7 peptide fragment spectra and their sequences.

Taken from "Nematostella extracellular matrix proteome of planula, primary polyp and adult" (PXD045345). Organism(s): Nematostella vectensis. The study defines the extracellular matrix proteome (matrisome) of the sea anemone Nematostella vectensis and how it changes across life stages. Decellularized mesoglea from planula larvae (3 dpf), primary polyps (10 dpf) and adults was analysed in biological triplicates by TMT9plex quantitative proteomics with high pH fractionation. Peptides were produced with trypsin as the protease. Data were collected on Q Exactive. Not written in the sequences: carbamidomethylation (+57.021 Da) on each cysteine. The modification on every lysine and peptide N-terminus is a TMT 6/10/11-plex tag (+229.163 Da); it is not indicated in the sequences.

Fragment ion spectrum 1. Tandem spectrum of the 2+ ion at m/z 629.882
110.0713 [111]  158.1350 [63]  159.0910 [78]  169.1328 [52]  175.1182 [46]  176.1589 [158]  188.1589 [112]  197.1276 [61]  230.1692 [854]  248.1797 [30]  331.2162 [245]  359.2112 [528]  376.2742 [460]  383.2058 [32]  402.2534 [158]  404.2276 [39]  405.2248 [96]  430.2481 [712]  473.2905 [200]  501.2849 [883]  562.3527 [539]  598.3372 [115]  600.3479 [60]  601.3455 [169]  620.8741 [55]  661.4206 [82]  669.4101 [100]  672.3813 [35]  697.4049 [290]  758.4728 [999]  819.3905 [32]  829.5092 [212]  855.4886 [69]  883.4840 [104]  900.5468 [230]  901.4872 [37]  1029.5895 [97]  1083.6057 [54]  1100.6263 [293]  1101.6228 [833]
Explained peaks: 376.2742 = y1; 562.3527 = y2; 661.4206 = y3; 758.4728 = y4; 829.5092 = y5; 900.5468 = y6; 359.2112 = b1; 430.2481 = b2; 501.2849 = b3; 598.3372 = b4; 697.4049 = b5; 883.4840 = b6; 331.2162 = a1; 402.2534 = a2; 473.2905 = a3; 669.4101 = a5; 855.4886 = a6; 620.8741 = precursor-H2O++; 169.1328 = int PV-CO; 197.1276 = int PV; 383.2058 = int PVW; 159.0910 = immonium W; 230.1692 = cleaved tag
Rank 1: EAAPVWK
ID confidence: 0.99
Other contenders: n/a

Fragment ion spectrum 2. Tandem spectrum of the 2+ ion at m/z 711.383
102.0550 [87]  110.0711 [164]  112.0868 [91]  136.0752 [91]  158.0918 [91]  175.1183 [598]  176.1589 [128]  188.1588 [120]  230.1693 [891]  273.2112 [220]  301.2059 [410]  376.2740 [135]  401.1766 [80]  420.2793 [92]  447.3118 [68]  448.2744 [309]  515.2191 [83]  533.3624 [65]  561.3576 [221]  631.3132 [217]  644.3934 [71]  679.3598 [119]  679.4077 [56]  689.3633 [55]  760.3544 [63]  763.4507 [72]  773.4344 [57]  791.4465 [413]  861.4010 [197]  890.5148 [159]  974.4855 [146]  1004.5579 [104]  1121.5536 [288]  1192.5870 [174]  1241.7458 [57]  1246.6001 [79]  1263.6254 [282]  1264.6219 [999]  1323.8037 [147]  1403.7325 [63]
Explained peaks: 175.1183 = y1; 631.3132 = y5; 760.3544 = y6; 861.4010 = y7; 974.4855 = y8; 1121.5536 = y9; 301.2059 = b1; 448.2744 = b2; 561.3576 = b3; 791.4465 = b5; 890.5148 = b6; 1004.5579 = b7; 158.0918 = y1-NH3; 401.1766 = y3-NH3; 515.2191 = y4-NH3; 644.3934 = b4-H2O; 773.4344 = b5-H2O; 273.2112 = a1; 420.2793 = a2; 533.3624 = a3; 763.4507 = a5; 102.0550 = immonium E; 112.0868 = immonium R-NH3; 230.1693 = cleaved tag
Rank 1: AFLTEVNNER
ID confidence: 0.99
Other contenders: n/a

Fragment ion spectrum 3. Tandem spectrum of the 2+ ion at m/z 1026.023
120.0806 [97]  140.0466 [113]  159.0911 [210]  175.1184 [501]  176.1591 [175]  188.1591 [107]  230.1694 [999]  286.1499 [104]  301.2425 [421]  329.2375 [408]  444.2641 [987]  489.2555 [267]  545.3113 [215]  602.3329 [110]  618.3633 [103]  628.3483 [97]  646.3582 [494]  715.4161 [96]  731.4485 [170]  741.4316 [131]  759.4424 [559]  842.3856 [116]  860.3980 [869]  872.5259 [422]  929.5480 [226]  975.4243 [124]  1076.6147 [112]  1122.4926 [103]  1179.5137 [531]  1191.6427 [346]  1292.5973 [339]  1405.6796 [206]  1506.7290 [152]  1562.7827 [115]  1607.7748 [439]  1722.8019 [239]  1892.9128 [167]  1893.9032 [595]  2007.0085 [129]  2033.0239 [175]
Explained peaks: 175.1184 = y1; 489.2555 = y3; 860.3980 = y6; 975.4243 = y7; 1122.4926 = y8; 1179.5137 = y9; 1292.5973 = y10; 1405.6796 = y11; 1506.7290 = y12; 1607.7748 = y13; 1722.8019 = y14; 329.2375 = b1; 444.2641 = b2; 545.3113 = b3; 646.3582 = b4; 759.4424 = b5; 872.5259 = b6; 929.5480 = b7; 1076.6147 = b8; 1191.6427 = b9; 1562.7827 = b12; 286.1499 = y2-NH3; 842.3856 = y6-H2O; 628.3483 = b4-H2O; 741.4316 = b5-H2O; 301.2425 = a1; 618.3633 = a4; 731.4485 = a5; 120.0806 = immonium F; 159.0911 = immonium W; 230.1694 = cleaved tag
Rank 1: VDTTLLGFDQNEWQR
ID confidence: 0.99
Other contenders: n/a

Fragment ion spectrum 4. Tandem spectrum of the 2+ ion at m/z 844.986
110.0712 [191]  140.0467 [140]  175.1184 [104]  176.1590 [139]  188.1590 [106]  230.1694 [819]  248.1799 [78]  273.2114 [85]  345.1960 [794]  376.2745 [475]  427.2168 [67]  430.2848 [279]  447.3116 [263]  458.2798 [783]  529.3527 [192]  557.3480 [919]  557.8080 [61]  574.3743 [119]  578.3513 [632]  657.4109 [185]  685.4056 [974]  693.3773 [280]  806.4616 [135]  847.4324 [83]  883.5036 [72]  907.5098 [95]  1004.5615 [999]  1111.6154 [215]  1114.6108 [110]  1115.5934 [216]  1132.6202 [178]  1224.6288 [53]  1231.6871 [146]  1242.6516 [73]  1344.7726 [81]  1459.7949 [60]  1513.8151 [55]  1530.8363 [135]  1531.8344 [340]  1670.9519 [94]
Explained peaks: 376.2745 = y1; 447.3116 = y2; 578.3513 = y3; 693.3773 = y4; 806.4616 = y5; 907.5098 = y6; 1004.5615 = y7; 1132.6202 = y8; 1231.6871 = y9; 1344.7726 = y10; 345.1960 = b1; 458.2798 = b2; 557.3480 = b3; 685.4056 = b4; 883.5036 = b6; 1111.6154 = b8; 1242.6516 = b9; 1114.6108 = y8-H2O; 1115.5934 = y8-NH3; 557.8080 = y8-H2O++; 430.2848 = a2; 529.3527 = a3; 657.4109 = a4; 427.2168 = int PTID; 230.1694 = cleaved tag
Rank 1: DLVQPTIDMAK
ID confidence: 0.99
Other contenders: n/a

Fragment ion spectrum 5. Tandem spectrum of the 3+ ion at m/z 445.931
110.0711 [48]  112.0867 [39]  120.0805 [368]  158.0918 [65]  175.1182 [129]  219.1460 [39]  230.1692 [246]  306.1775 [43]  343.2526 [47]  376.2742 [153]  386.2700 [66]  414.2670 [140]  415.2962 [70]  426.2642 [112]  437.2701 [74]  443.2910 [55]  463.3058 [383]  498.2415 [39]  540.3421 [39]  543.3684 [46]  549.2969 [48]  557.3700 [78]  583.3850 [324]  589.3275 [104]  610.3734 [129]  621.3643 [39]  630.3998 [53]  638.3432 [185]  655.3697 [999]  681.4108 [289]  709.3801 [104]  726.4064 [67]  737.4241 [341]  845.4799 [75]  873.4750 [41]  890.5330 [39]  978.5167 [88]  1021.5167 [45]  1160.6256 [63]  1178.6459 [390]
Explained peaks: 376.2742 = y1; 463.3058 = y2; 610.3734 = y3; 681.4108 = y4; 386.2700 = b1; 443.2910 = b2; 540.3421 = b3; 655.3697 = b4; 726.4064 = b5; 873.4750 = b6; 426.2642 = b2-NH3; 638.3432 = b4-NH3; 709.3801 = b5-NH3; 415.2962 = a2; 845.4799 = a6; 112.0867 = immonium R-NH3; 120.0805 = immonium F; 230.1692 = cleaved tag
Rank 1: RGPDAFSK
ID confidence: 0.99
Other contenders: n/a

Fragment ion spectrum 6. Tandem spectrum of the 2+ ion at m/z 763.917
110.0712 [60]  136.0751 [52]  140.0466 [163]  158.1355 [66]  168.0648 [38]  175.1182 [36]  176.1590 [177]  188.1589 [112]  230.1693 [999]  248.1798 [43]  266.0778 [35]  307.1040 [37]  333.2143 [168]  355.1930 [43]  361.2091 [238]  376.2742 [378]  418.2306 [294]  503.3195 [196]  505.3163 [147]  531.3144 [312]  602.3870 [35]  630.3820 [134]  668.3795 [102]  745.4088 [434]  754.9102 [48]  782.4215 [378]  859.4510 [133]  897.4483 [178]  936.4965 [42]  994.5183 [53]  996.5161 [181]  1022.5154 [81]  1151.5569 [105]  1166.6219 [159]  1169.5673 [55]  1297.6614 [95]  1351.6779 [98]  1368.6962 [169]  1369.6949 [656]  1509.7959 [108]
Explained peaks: 376.2742 = y1; 505.3163 = y2; 668.3795 = y3; 782.4215 = y4; 897.4483 = y5; 996.5161 = y6; 1166.6219 = y8; 361.2091 = b1; 418.2306 = b2; 531.3144 = b3; 630.3820 = b4; 745.4088 = b5; 859.4510 = b6; 1022.5154 = b7; 1151.5569 = b8; 333.2143 = a1; 503.3195 = a3; 602.3870 = a4; 994.5183 = a7; 754.9102 = precursor-H2O++; 136.0751 = immonium Y; 230.1693 = cleaved tag
Rank 1: MGIVDNYEK
ID confidence: 0.99
Other contenders: n/a

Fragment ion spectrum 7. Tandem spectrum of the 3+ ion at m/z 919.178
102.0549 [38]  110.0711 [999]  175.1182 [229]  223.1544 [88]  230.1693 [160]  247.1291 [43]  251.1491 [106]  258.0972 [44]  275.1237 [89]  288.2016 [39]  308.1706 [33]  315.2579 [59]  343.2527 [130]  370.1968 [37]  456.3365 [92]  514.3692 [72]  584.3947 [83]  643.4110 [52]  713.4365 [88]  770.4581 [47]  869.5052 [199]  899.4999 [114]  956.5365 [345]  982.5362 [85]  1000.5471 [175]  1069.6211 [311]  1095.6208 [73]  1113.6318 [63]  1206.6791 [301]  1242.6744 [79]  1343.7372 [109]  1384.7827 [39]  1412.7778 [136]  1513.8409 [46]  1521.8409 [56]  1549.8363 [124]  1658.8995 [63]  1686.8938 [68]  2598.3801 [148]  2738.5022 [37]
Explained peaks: 175.1182 = y1; 288.2016 = y2; 514.3692 = y4; 643.4110 = y5; 869.5052 = y7; 956.5365 = y8; 1069.6211 = y9; 1206.6791 = y10; 1343.7372 = y11; 1513.8409 = y13; 343.2527 = b1; 456.3365 = b2; 584.3947 = b3; 713.4365 = b4; 770.4581 = b5; 899.4999 = b6; 1000.5471 = b7; 1113.6318 = b8; 1242.6744 = b9; 1412.7778 = b11; 1549.8363 = b12; 1686.8938 = b13; 982.5362 = b7-H2O; 1095.6208 = b8-H2O; 315.2579 = a1; 1384.7827 = a11; 1521.8409 = a12; 1658.8995 = a13; 223.1544 = int LH-CO; 247.1291 = int HH-CO; 251.1491 = int LH; 275.1237 = int HH; 308.1706 = int GLH; 102.0549 = immonium E; 110.0711 = immonium H; 230.1693 = cleaved tag
Rank 1: LLQEGETIEGLHHLSPEELLLR
ID confidence: 0.99
Other contenders: n/a